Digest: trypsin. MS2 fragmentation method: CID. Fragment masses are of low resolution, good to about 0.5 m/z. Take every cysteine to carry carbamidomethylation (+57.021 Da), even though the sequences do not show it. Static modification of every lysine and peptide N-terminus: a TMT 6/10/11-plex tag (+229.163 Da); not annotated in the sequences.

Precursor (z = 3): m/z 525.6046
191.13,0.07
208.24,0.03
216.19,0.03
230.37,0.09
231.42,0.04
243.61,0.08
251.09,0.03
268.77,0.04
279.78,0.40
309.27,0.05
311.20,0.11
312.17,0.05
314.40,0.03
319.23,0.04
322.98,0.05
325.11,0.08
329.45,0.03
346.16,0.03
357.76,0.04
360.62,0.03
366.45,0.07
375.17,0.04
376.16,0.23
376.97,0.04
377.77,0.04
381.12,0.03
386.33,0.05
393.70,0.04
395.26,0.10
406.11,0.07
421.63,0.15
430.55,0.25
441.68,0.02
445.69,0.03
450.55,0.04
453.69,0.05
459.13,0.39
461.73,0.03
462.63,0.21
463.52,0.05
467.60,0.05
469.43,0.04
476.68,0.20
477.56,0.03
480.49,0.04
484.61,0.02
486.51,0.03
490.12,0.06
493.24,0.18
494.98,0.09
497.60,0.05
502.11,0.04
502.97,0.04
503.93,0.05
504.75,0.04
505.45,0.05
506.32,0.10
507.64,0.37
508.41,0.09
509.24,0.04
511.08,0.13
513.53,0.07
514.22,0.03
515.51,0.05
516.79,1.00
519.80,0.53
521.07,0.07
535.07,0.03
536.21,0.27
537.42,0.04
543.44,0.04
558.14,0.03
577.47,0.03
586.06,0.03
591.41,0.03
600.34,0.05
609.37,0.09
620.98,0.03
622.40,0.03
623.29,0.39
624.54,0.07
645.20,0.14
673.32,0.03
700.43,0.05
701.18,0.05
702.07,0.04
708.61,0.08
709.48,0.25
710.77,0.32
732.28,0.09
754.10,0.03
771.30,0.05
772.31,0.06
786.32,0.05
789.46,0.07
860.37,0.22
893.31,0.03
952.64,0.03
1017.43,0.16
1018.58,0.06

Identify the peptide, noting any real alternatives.
RGDSGSYSCK
Reliability: firm, 99%

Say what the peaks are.
519.80 -> precursor-H2O+++, 279.78 -> b3++, 623.29 -> y3+, 536.21 -> y2+, 376.16 -> y1+, 476.68 -> b7++, 1017.43 -> y7+, 645.20 -> b4+, 511.08 -> b8-H2O++, 395.26 -> b6++, 1018.58 -> y7+ 13C, 786.32 -> y4+, 376.97 -> y1+ 13C

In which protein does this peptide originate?
Fc receptor-like S, scavenger receptor (Fcrl2, Q91YK7, Mus musculus), residues 74 to 83.

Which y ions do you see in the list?
y1, y2, y3, y4 and y7.

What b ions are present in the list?
b3, b4, b6 and b7.